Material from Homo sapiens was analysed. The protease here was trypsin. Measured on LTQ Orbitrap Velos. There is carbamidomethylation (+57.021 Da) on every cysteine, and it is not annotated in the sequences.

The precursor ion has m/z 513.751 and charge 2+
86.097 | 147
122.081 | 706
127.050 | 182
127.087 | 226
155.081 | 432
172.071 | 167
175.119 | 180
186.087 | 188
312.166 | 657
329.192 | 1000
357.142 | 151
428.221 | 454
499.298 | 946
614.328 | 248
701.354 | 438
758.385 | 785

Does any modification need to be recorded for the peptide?
None.

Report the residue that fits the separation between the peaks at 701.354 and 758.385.
The distance between the peaks is 57.031, which fits the residue mass of glycine (G), 57.021.

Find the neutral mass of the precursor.
Mass (neutral) 1025.487 Da, computed as (m/z − 1.00728) × 2.

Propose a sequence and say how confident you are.
GNPGSDGLPGR
Estimated confidence: 99%

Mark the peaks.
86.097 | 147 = immonium L/I
122.081 | 706 = ?
127.050 | 182 = ?
127.087 | 226 = internal PG-28
155.081 | 432 = internal PG
172.071 | 167 = b2
175.119 | 180 = y1
186.087 | 188 = ?
312.166 | 657 = y3-17
329.192 | 1000 = y3
357.142 | 151 = internal PGSD
428.221 | 454 = y9^2
499.298 | 946 = y5
614.328 | 248 = y6
701.354 | 438 = y7
758.385 | 785 = y8

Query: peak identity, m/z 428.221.
What appears at m/z 428.221 is y9^2, namely the last 9 residues (PGSDGLPGR), charge 2+.

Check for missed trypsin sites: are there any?
Zero missed sites.

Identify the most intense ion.
The peak at m/z 329.192 belongs to y3, i.e. the last 3 residues (PGR), charge 1+.

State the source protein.
Collagen alpha-1(III) chain (COL3A1, P02461), residues 1014 to 1024.